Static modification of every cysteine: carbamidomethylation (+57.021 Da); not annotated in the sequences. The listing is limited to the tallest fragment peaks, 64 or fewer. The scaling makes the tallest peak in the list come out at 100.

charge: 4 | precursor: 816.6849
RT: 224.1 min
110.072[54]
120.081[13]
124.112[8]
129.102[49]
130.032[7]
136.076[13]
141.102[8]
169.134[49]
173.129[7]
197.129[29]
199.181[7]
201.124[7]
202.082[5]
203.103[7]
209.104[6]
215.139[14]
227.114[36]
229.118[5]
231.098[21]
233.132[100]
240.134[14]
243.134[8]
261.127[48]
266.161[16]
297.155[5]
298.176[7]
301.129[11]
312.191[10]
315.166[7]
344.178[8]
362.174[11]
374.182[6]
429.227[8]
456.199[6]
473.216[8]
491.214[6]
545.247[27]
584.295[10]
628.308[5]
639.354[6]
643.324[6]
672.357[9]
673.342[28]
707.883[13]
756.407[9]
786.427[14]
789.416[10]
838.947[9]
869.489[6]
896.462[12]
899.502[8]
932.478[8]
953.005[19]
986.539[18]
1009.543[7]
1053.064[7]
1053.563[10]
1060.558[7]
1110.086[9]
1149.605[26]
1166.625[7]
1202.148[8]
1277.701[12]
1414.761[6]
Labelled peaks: 227.114: y2, 374.182: y3, 545.247: y5, 673.342: y6, 786.427: y7, 899.502: y8, 986.539: y9, 1149.605: y10, 1277.701: y11, 639.354: y11 2+, 1414.761: y12, 707.883: y12 2+, 789.416: y13 2+, 838.947: y14 2+, 896.462: y15 2+, 953.005: y16 2+, 1009.543: y17 2+, 1053.064: y18 2+, 1110.086: y19 2+, 1166.625: y20 2+, 1202.148: y21 2+, 261.127: b2, 362.174: b3, 491.214: b4, 932.478: b8, 209.104: y2-H2O, 197.129: b2-CH4SO, 298.176: b3-CH4SO, 233.132: a2, 173.129: internal SI-CO, 201.124: internal SI, 202.082: internal NS, 203.103: internal TE-CO, 215.139: internal LT, 229.118: internal ID, 231.098: internal TE, 243.134: internal EL, 266.161: internal HK, 297.155: internal LNS-H2O, 301.129: internal YH, 315.166: internal LNS, 429.227: internal YHK, 456.199: internal GNFH, 110.072: imm(H), 120.081: imm(F), 136.076: imm(Y), 1053.563: y18 2+ isotope
Peptide call: M(ox)LTELEKALNSIIDVYHKYSLIKGNFHA (prob. 99%)
Calculated mass: 3262.7060 Da; Bond coverage: 22 of 27; Protein: Protein S100-A8 (S100A8, P05109); Location: 1-28; Organism: Homo sapiens; Residues whose order the peaks leave open: M1-L2, L5-K7, G24-N25, H27-A28

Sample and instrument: The sample derives from Homo sapiens. Sample conditions: material: peripheral blood mononuclear cells; treatment: inflammatory stimulation plus dexamethasone; extract: cytoplasmic proteins. Fragmentation: HCD.